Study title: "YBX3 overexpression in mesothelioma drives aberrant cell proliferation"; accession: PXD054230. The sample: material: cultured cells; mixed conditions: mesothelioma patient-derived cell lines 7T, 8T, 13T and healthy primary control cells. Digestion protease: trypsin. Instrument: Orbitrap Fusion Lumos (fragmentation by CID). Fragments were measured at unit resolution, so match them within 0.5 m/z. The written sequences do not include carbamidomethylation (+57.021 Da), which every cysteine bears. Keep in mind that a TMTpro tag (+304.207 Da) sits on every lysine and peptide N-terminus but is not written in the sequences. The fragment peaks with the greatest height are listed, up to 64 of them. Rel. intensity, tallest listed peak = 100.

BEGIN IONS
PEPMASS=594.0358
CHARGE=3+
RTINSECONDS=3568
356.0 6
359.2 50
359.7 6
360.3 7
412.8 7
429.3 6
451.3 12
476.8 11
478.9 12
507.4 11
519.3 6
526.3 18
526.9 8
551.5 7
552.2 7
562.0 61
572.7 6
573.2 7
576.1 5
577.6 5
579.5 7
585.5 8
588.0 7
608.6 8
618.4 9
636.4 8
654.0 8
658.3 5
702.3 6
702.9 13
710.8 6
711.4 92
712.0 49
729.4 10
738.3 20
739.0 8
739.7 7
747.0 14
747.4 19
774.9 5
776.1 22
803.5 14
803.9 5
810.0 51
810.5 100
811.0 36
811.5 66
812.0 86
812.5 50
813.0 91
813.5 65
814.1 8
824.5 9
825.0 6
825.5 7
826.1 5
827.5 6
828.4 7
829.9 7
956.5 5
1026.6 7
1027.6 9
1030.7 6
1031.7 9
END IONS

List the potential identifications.
SKGAVAIADAIR
Confidence in the match: 99%

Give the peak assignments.
359.2,y3
658.3,y6
729.4,y7
828.4,y8
956.5,y10
478.9,y10^2
824.5,b2
476.8,b4^2
526.3,b5^2
562.0,b6^2
618.4,b7^2
654.0,b8^2
711.4,b9^2
747.4,b10^2
803.5,b11^2

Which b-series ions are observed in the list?
b2, b4, b5, b6, b7, b8, b9, b10 and b11.

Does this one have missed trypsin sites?
The missed-cleavage count is 1, with no cut after K2.